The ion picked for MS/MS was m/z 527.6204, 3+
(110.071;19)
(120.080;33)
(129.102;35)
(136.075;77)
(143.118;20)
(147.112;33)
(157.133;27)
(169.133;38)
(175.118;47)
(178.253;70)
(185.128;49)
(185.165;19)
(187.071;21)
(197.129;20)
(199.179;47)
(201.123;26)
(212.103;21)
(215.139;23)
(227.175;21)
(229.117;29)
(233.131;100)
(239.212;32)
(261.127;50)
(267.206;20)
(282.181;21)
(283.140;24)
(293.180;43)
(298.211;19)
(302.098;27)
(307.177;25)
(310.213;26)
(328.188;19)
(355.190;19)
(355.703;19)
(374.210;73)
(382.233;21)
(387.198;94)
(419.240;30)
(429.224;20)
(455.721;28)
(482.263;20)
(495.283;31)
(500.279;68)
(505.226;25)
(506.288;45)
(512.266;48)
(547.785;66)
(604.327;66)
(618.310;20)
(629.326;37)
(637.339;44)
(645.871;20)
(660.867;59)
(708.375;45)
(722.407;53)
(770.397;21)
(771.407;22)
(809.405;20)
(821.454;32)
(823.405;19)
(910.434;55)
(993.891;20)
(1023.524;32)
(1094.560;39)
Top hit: M(ox)LLLALSDAHIPDR [very high]
Mods: oxidation on M1
Molecular formula: C69H117N19O21S
Calculated monoisotopic mass: 1579.8392 Da
Share of listed intensity explained: 57%
Cleavages seen: 11 of 13
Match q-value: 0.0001
Precursor neutral mass: 1579.839 Da
Residues whose order the peaks leave open: M1-L2, P12-D13
Fragment matches: 110.07 (imm H); 157.13 (int. LA-CO); 175.12 (y1+); 185.13 (int. LA); 187.07 (int. DA); 197.13 (b2-CH4SO+); 199.18 (int. LL-CO); 201.12 (int. LS); 227.18 (int. LL); 233.13 (a2+); 261.13 (b2+); 298.21 (int. LLA); 310.21 (b3-CH4SO+); 374.21 (b3+); 387.20 (y3+); 419.24 (int. AHIP); 455.72 (y8++); 482.26 (y4-H2O+); 500.28 (y4+); 506.29 (precursor-CH4SO+++); 512.27 (y9++); 547.79 (y10++); 604.33 (y11++); 637.34 (y5+); 660.87 (y12++); 708.38 (y6+); 823.41 (y7+); 910.43 (y8+); 1023.52 (y9+); 1094.56 (y10+)

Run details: Recorded for this sample: organism: Saccharomyces cerevisiae. Protease for the digest: trypsin. Fragmentation technique: HCD.